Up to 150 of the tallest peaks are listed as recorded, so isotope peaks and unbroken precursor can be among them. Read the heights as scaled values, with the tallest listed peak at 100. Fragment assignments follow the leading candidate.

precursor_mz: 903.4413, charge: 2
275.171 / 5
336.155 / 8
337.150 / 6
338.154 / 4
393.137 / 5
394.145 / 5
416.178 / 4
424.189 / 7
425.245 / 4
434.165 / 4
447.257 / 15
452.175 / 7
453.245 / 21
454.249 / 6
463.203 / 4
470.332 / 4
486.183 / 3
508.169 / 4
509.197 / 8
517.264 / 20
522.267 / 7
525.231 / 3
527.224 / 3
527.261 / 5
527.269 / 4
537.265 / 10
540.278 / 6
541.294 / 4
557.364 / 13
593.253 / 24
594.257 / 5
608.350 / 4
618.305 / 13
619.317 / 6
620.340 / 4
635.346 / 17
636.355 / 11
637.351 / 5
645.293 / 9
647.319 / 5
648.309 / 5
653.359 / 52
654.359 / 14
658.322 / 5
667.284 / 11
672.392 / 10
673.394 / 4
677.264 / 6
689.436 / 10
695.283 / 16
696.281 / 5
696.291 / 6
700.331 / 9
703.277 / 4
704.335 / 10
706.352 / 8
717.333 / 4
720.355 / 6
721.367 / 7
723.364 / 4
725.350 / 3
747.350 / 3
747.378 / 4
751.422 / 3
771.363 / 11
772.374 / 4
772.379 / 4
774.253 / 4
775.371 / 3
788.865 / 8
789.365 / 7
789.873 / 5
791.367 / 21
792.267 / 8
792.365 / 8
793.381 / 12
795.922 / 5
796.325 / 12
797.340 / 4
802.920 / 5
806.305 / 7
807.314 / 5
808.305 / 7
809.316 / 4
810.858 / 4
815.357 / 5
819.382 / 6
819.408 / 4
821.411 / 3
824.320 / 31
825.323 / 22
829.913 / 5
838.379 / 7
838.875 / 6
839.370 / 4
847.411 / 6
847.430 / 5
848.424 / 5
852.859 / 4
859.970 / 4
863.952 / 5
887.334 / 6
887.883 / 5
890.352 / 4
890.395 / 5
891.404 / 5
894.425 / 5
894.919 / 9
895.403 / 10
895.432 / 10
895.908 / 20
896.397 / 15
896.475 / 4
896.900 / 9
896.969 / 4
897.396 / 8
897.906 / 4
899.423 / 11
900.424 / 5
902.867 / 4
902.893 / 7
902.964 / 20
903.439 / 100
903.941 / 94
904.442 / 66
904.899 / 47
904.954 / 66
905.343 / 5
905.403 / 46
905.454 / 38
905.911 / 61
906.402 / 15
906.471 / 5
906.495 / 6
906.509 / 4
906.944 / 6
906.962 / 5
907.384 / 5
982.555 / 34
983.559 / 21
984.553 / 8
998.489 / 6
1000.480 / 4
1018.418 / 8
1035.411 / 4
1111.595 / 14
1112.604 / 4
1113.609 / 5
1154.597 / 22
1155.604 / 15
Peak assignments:
434.17 b5-H2O
452.18 b5
470.33 y4
509.20 b6
557.36 y5
667.28 a7
672.39 y6
673.39 y6 isotope
677.26 b7-H2O
695.28 b7
696.28 b7 isotope
696.29 b7 isotope
721.37 y13^2+
796.33 a8
806.31 b8-H2O
807.31 b8-H2O isotope
824.32 b8
825.32 b8 isotope
894.43 precursor-H2O^2+
894.92 precursor-NH3^2+
903.44 precursor^2+
903.94 precursor^2+ isotope
904.44 precursor^2+ 2nd isotope
982.56 y9
983.56 y9 isotope
1035.41 b10
1111.60 y10
1112.60 y10 isotope
1113.61 y10 2nd isotope
Peptide candidates:
1. SGGYSGWEPNVDSPILK	0.99
Mods: none; Formula: C81H120N20O27; Calculated mass: 1804.8632 Da; Explained intensity: 32%; Bond coverage: 9 of 16

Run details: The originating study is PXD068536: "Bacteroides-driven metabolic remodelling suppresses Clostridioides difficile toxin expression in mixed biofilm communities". Source organism: Phocaeicola dorei CL02T00C15. Sample conditions: strain: CL02T00C15; medium: SAB+ broth. Enzymatic digestion was performed using trypsin. The data come from timsTOF Pro.